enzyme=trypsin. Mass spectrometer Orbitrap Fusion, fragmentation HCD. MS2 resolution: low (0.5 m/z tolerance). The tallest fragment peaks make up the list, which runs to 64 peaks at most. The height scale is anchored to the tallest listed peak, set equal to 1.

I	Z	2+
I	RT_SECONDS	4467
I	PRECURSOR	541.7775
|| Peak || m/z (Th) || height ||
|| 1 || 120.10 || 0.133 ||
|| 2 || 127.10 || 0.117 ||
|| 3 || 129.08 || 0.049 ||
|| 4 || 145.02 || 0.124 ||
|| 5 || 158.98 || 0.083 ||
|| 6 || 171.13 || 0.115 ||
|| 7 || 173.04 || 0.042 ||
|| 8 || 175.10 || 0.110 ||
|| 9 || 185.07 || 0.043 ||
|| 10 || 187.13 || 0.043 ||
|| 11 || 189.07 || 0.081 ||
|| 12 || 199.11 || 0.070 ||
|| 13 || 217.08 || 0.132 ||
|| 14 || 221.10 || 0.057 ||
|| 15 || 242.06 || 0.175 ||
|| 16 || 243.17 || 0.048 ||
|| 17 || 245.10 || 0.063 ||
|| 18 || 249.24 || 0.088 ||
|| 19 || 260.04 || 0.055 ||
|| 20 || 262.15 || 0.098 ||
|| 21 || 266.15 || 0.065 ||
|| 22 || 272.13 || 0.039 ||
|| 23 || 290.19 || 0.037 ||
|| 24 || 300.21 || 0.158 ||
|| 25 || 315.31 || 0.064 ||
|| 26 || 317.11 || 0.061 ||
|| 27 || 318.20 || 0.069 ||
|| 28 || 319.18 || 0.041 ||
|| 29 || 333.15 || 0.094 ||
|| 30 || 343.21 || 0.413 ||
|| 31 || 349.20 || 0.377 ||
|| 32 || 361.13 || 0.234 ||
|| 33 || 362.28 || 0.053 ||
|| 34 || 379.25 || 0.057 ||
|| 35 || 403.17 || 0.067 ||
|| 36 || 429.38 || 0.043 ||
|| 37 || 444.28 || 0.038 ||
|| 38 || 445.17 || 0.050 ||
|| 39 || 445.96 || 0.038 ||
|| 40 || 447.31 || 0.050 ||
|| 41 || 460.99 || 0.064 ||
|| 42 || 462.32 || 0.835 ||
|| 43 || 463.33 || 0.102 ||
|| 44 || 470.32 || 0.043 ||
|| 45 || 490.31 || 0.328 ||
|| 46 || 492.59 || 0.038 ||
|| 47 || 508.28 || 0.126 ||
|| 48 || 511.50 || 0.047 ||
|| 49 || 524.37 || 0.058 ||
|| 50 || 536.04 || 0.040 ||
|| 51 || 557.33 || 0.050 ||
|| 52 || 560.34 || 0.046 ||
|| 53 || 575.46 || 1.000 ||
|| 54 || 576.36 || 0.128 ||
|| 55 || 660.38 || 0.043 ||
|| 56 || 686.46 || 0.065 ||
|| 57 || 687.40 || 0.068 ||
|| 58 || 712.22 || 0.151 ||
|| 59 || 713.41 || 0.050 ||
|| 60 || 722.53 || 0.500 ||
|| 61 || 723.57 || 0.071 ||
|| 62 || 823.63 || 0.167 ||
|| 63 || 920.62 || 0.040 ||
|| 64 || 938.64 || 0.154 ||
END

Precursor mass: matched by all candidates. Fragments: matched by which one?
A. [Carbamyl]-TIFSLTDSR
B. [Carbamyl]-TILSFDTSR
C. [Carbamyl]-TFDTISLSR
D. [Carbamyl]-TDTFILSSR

The answer is D. Counting the matched b and y ions gives 5 for A, 5 for B, 7 for C and 12 for D.

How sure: 0.90
Fragment assignments:
  120.10 imm F
  145.02 b1
  175.10 y1
  242.06 b2-H2O
  245.10 y2-NH3
  260.04 b2
  262.15 y2
  333.15 a3
  343.21 b3-H2O
  349.20 y3
  361.13 b3
  362.28 b3 13C
  444.28 y4-H2O
  462.32 y4
  463.33 y4 13C
  490.31 b4-H2O
  508.28 b4
  557.33 y5-H2O
  575.46 y5
  576.36 y5 13C
  722.53 y6
  723.57 y6 13C
  823.63 y7
  920.62 y8-H2O
  938.64 y8